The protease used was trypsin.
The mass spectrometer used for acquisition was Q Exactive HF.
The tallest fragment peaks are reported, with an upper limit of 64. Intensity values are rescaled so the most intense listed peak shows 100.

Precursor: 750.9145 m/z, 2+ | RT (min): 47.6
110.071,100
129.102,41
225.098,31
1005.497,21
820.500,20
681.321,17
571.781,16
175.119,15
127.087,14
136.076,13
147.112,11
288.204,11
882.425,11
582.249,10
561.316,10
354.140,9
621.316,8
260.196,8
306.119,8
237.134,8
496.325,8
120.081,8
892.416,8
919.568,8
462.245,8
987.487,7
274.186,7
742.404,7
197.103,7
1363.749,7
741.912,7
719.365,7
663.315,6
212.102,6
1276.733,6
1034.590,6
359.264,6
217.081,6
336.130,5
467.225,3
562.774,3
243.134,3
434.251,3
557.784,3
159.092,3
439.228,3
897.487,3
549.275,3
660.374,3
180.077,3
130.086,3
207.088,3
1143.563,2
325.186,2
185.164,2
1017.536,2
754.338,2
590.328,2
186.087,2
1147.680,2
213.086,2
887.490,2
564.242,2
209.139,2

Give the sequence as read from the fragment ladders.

The precursor's neutral mass is 1499.814 Da, given m/z 750.9145 and charge 2+.

y ions: C-terminus first, starting mass water plus a proton (19.018):
y1 147.112: +128.094 = K
y2 260.196: +113.084 = L/I
y3 359.264: +99.068 = V
y4 496.325: +137.061 = H
y? 820.500: +324.175 = a gap, not read here
y? 919.568: +99.068 = V
y? 1034.590: +115.022 = D
y? 1147.680: +113.090 = L/I
y? 1276.733: +129.053 = E
y? 1363.749: +87.016 = S
From the last y ion to the intact peptide (MH+): 137.07 = H

b ions, from the N-terminus, starting at a proton (1.007):
b2 225.098: +224.091 = possibly H + S (order not shown)
b3 354.140: +129.042 = E
b4 467.225: +113.085 = L/I
b5 582.249: +115.024 = D
b6 681.321: +99.072 = V
b8 892.416: +211.095 = possibly N + P (order not shown)
b9 1005.497: +113.081 = L/I

Together the steps give HSELDV(211.095 Da)LHVLK, with each open stretch written as its mass. I and L are not distinguished.

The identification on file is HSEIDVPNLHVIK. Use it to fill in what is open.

211.095 Da is PN, whose residues add up to 211.096.
Its calculated mass is 1499.810 Da, and the precursor gives 1499.814.

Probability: 99%
Marked peaks:
110.071 imm(H)
129.102 y1-H2O+
225.098 b2+
1005.497 b9+
820.500 y7+
681.321 b6+
571.781 b10++
147.112 y1+
582.249 b5+
561.316 PNLHV internal
354.140 b3+
621.316 b11++
260.196 y2+
237.134 HV internal
496.325 y4+
892.416 b8+
919.568 y8+
462.245 PNLH internal
987.487 b9-H2O+
742.404 precursor-NH3++
197.103 a2+
1363.749 y12+
741.912 precursor-H2O++
663.315 b6-H2O+
212.102 PN internal
1276.733 y11+
1034.590 y9+
359.264 y3+
217.081 SE internal
336.130 b3-H2O+
467.225 b4+
562.774 b10-H2O++
243.134 EI internal
439.228 a4+
130.086 y1-NH3+
207.088 b2-H2O+
325.186 PNL internal
1147.680 y10+
564.242 b5-H2O+
209.139 HV-CO internal